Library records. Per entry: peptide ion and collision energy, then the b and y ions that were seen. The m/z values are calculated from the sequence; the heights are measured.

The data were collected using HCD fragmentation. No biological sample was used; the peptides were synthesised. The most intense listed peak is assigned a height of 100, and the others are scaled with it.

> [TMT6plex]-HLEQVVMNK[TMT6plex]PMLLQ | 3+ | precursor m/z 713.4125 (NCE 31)
147.076 37 y1
260.160 14 y2
367.229 5 b1
369.211 59 b4^2+
418.745 47 b5^2+
468.279 13 b6^2+
480.313 5 b2
601.338 23 y5
602.343 5 y8^2+
609.356 11 b3
737.414 20 b4
769.450 100 b9^2+
836.483 22 b5
883.497 20 b11^2+
935.551 8 b6
940.039 23 b12^2+
958.596 5 y6
996.581 15 b13^2+
1072.639 10 y7
1203.679 12 y8

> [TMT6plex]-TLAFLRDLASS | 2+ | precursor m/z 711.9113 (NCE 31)
106.050 2 y1
193.082 17 y2
264.119 5 y3
331.218 46 b1
381.211 5 y7^2+
444.302 29 b2
466.300 29 b6^2+
523.813 100 b7^2+
580.355 23 b8^2+
615.874 54 b9^2+
648.331 6 y6
659.390 93 b10^2+
662.407 32 b4
761.415 8 y7
775.492 17 b5
908.484 15 y8
979.521 22 y9
1092.605 28 y10

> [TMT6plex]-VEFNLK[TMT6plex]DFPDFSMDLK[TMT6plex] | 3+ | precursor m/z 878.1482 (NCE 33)
329.239 9 b1
376.276 18 y1
458.281 11 b2
489.360 38 y2
595.371 11 b6^2+
604.387 9 y3
605.350 3 b3
652.884 100 b7^2+
719.393 5 b4
726.419 39 b8^2+
735.427 7 y4
774.945 2 b9^2+
822.459 10 y5
832.458 54 b10^2+
900.984 3 y11^2+
905.993 6 b11^2+
949.509 4 b12^2+
957.526 3 y12^2+
969.528 26 y6
1014.547 3 y13^2+
1072.542 26 b14^2+
1084.555 3 y7
1088.082 8 y14^2+
1129.084 4 b15^2+
1152.603 8 y15^2+
1181.607 17 y8
1304.761 4 b7
1328.676 14 y9
1443.703 2 y10

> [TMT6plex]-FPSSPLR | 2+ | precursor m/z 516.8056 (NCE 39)
175.119 80 y1
328.690 4 y6^2+
377.239 69 b1
385.256 9 y3
472.288 5 y4
474.291 4 b2
559.320 4 y5
561.323 13 b3
648.355 67 b4
656.373 100 y6
745.408 2 b5
858.492 15 b6

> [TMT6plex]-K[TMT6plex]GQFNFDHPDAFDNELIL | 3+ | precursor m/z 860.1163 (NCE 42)
132.102 2 y1
245.186 4 y2
294.218 1 b1^2+
322.728 1 b2^2+
386.758 5 b3^2+
460.292 4 b4^2+
517.313 12 b5^2+
587.428 7 b1
590.848 6 b6^2+
644.450 1 b2
648.361 100 b7^2+
716.383 1 y6
716.891 26 b8^2+
772.508 3 b3
822.930 9 b10^2+
858.449 2 b11^2+
919.577 2 b4
989.497 2 b13^2+
1033.620 3 b5
1046.518 1 b14^2+
1295.715 12 b7
1432.774 2 b8

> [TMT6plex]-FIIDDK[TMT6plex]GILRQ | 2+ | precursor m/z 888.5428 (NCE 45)
147.076 6 y1
303.178 9 y2
377.239 100 b1
416.262 6 y3
472.316 5 y6^2+
490.323 46 b2
529.830 5 y7^2+
586.367 8 y5
595.863 5 b6^2+
603.407 10 b3
624.374 6 b7^2+
718.434 21 b4
833.461 19 b5
943.625 47 y6
1058.652 18 y7
1173.679 5 y8